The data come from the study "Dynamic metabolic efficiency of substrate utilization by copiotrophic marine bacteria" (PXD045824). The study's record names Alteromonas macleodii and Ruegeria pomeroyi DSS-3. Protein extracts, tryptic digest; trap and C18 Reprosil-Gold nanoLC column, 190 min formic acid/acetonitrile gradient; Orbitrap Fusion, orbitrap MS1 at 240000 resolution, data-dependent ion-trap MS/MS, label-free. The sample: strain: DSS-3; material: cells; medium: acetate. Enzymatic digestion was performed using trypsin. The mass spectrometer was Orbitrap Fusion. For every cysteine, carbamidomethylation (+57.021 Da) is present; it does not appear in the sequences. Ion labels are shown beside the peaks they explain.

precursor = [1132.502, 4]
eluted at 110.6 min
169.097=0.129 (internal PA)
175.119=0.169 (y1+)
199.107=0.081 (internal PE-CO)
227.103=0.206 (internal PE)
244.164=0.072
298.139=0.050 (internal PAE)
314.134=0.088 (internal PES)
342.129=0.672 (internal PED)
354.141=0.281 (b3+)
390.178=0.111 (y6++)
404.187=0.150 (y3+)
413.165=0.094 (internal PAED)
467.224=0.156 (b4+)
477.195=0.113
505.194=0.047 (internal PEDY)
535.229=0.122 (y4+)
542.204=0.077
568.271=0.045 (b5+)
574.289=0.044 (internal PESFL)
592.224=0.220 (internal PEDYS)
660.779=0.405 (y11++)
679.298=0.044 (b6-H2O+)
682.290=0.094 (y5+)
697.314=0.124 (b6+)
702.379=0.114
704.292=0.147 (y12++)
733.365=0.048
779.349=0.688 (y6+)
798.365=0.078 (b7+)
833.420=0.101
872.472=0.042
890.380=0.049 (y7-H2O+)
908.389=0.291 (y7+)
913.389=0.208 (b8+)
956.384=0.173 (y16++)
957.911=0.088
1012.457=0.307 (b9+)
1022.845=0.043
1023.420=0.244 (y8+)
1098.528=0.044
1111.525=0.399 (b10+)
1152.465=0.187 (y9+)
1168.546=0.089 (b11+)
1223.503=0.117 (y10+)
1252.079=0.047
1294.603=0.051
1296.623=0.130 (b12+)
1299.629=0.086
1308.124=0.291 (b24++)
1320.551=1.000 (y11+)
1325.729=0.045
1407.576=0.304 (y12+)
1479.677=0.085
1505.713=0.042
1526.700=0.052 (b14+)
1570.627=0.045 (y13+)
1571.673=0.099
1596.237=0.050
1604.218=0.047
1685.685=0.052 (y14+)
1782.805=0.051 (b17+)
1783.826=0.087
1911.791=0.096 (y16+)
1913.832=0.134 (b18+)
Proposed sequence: SEHITETDVVGQTEGAQMKPESFLPEDYSPAEDEPFMNDR as its M+1 isotope (strong)
Elemental formula: C193H289N49O73S2; Calculated monoisotopic mass: 4524.9850 Da; Intensity explained: 86%; Cleavages seen: 27 of 39; Organism: Ruegeria pomeroyi; Order taken from the database: S1-H3, T13-E14, G15-Q17, K19-L24, P25-E26, N38-D39